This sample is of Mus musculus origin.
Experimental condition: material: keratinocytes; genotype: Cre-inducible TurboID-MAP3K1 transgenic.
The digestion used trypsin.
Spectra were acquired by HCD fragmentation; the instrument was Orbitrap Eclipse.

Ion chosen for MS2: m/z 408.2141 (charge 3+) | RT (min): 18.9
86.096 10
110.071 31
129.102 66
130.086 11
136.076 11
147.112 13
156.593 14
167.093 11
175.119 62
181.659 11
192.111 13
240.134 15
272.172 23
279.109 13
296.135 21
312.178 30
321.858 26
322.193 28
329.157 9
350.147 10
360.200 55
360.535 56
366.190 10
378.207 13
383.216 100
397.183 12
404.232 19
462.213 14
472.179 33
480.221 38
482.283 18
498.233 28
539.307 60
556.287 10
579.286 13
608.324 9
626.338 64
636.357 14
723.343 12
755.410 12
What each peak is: 175.119 = y1+ +R, 312.178 = y2+ +H, 156.593 = y2++, 383.216 = y3+ +A, 192.111 = y3++, 482.283 = y4+ +V, 539.307 = y5+ +G, 626.338 = y6+ +S, 296.135 = b2+ +(cam)-TH, 397.183 = b3+ +T, 498.233 = b4+ +T, 366.190 = y3-NH3+, 608.324 = y6-H2O+, 480.221 = b4-H2O+, 579.286 = b5-H2O+, 723.343 = b7-H2O+, 110.071 = immonium H
Top candidate: (cam)-THTTVSGVAHR (confidence 70%); or TH(cam)TTVSGVAHR (confidence 5%)